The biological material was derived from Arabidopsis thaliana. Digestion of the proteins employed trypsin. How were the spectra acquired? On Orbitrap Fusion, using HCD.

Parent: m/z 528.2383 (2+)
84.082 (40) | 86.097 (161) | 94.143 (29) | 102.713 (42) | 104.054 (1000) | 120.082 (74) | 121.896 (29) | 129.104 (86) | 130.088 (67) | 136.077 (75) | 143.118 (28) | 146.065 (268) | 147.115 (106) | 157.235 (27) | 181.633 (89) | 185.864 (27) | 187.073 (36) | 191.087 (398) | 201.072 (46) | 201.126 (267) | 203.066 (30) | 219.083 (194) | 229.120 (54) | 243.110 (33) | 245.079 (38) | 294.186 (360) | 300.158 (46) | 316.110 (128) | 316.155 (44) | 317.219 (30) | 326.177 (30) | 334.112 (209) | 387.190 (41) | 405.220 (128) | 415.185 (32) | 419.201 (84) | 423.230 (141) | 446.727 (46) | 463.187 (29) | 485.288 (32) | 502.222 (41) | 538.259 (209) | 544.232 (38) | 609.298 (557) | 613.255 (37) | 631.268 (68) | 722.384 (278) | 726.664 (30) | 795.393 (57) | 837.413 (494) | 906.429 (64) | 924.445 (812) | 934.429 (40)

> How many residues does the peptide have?
The peptide has 9 residues.

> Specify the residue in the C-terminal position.
Lysine, K.

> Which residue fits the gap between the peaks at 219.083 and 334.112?
Subtraction gives 115.029, which matches the residue mass of aspartate (D) (115.027).

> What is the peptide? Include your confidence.
- MSDIADEFK: 99%

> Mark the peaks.
104.054	immonium M
924.445	y8
609.298	y5
837.413	y7
191.087	a2
294.186	y2
722.384	y6
201.126	internal DI-28
538.259	y4
334.112	b3
219.083	b2
86.097	immonium L/I
423.230	y3
405.220	y3-18
147.115	y1
129.104	y1-18
120.082	immonium F
130.088	y1-17
906.429	y8-18
229.120	internal DI
201.072	b2-18
300.158	internal DIA
316.155	internal SDI
84.082	immonium K-17
245.079	internal DE
187.073	internal AD
463.187	internal ADEF